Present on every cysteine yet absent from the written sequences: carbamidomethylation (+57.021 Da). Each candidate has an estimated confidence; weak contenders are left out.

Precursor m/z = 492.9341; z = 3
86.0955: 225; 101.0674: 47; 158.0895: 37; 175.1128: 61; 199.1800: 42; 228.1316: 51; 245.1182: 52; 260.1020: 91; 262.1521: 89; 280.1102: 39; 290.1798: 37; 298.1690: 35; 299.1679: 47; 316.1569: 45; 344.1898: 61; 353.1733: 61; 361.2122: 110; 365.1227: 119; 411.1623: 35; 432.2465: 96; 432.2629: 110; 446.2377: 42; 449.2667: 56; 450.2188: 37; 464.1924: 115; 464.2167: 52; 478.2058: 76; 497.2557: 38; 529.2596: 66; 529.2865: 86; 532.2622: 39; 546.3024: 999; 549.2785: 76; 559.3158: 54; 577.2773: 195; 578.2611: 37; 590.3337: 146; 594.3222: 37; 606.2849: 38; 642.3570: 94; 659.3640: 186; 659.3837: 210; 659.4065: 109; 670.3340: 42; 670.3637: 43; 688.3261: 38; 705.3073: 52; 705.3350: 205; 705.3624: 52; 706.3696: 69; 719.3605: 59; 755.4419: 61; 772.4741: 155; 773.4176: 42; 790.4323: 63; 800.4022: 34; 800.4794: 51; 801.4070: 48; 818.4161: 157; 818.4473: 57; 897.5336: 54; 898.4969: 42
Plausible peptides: {"VCFGIQLLNAVSR": "high"}
Modified residues: only the fixed ones | Formula: C65H109N19O18S | Share of listed intensity explained: 60% | Protein match: Monoglyceride lipase (MGLL, Q99685) | Protein positions: 207-219 | Taxon: Homo sapiens | Stretches of unproven order: V1-C2, F3-G4, S12-R13
Annotation: imm. L/I at 86.0955 | y1-NH3 at 158.0895 | internal-LN at 228.1316 | b2 at 260.1020 | y2 at 262.1521 | internal-GIQ at 299.1679 | y3-NH3 at 344.1898 | y3 at 361.2122 | y4 at 432.2629 | internal-FGIQ at 446.2377 | b4 at 464.1924 | internal-CFGI at 478.2058 | y5-NH3 at 529.2596 | y5 at 546.3024 | a5 at 549.2785 | b5 at 577.2773 | y6-NH3 at 642.3570 | y6 at 659.3837 | b6 at 705.3350 | y7-NH3 at 755.4419 | y7 at 772.4741 | b7-H2O at 800.4022 | b7-NH3 at 801.4070 | b7 at 818.4161

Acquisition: Species: Homo sapiens. Protein cleavage by trypsin. MS instrument: TripleTOF 5600.